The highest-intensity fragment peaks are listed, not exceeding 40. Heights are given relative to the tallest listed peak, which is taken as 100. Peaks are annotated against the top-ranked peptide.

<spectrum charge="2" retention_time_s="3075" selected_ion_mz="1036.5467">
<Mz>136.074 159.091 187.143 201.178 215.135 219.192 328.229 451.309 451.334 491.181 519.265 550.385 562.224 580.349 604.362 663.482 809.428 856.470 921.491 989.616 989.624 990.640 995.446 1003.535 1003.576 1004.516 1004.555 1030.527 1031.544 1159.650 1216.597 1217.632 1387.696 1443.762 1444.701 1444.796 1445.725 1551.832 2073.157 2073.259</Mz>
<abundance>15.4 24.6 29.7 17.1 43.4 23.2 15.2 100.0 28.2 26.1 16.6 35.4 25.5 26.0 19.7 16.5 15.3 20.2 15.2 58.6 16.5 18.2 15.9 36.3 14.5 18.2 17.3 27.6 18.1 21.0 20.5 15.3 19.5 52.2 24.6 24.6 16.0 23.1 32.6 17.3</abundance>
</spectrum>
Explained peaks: y1 451.309 | y2 580.349 | y4 856.470 | y5 1003.535 | y7 1159.650 | y9 1387.696 | b2 215.135 | b3 328.229 | b11 1216.597 | a2 187.143 | imm. W 159.091
Proposed peptide: TIIWNGPMGVFEFEK(itraq8) (prob. 0.85); alternatively other (prob. 0.15)
Modifications: an iTRAQ 8-plex tag on K15
Formula: C91[13C]7H146N21[15N]O25S
Calculated monoisotopic mass: 2071.0755 Da
Matched intensity: 35%
Bonds covered: 8 of 14
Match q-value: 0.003

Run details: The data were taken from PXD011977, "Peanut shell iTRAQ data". Sample origin: Arachis hypogaea. Sample conditions: run type: fraction series; material: shell; extract: high-pH reversed-phase peptide fraction; itraq channels: mixed treatment conditions. The proteins underwent trypsin digestion. MS used: TripleTOF 5600.